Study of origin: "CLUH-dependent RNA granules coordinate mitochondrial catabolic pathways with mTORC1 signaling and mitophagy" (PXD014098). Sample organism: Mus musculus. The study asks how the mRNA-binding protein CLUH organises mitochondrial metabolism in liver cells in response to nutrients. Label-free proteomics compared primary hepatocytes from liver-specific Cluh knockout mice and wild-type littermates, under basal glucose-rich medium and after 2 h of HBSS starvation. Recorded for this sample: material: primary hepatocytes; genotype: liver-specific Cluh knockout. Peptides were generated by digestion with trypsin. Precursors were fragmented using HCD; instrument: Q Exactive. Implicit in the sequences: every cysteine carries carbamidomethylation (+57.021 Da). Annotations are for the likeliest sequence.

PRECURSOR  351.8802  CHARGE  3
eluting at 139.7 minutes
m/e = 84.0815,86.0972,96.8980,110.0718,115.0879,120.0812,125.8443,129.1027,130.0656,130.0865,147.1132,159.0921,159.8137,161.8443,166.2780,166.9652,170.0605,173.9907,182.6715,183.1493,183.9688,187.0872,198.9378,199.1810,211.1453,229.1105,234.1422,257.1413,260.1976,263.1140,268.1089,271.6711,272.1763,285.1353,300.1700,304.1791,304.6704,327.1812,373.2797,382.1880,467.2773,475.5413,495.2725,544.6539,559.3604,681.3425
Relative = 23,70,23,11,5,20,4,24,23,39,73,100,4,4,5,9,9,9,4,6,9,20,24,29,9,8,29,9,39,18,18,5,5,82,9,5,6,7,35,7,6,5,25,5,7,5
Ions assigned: 147.1132 y1, 260.1976 y2, 373.2797 y3, 559.3604 y4, 285.1353 b2, 382.1880 b3, 495.2725 b4, 129.1027 y1-H2O, 130.0865 y1-NH3, 271.6711 y4-NH3(2+), 257.1413 a2, 467.2773 a4, 183.1493 internal-PL-CO, 211.1453 internal-PL, 272.1763 internal-LW-CO, 300.1700 internal-LW, 84.0815 imm. K-NH3, 86.0972 imm. L/I, 110.0718 imm. H, 120.0812 imm. F, 159.0921 imm. W
Likeliest peptide: FHPLWLIK (almost certain, 99%)
Modified residues: none
Calculated mass: 1052.6171 Da
Error: +1.6 ppm
Share of listed intensity explained: 68%
From protein: Phenylalanine--tRNA ligase, mitochondrial (Fars2, Q99M01)
Species: Mus musculus
Neutral mass: 1052.619 Da
Stretches of unproven order: F1-H2